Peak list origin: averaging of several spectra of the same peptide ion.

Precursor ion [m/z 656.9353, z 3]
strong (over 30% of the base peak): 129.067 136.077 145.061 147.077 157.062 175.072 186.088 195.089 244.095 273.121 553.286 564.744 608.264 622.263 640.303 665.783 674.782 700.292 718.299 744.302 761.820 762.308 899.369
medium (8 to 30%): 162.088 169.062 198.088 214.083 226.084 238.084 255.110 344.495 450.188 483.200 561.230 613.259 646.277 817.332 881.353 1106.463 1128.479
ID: SSSGQSSGYTQHGSGSGHSSS, good, 90%
Modifications: none
Cleavages seen: 9 of 20
Protein's organism: Homo sapiens
Peak annotations: 147.077 a2, 175.072 b2, 762.308 y9, 244.095 b3-H2O, 899.369 y10, 157.062 b2-H2O, 744.302 y9-H2O, 761.820 y16^2+, 145.061 int SG, 674.782 y14^2+, 136.077 Imm-Y, 186.088 int GQ, 665.783 y14-H2O^2+, 273.121 int SGQ, 718.299 y15^2+, 564.744 y12^2+, 195.089 int HG, 1128.479 y12, 255.110 int SGQ-H2O, 450.188 y10^2+, 881.353 y10-H2O, 561.230 y6, 646.277 y13^2+, 817.332 y17-NH3^2+

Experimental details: This one is from Homo sapiens. Fragmentation: HCD.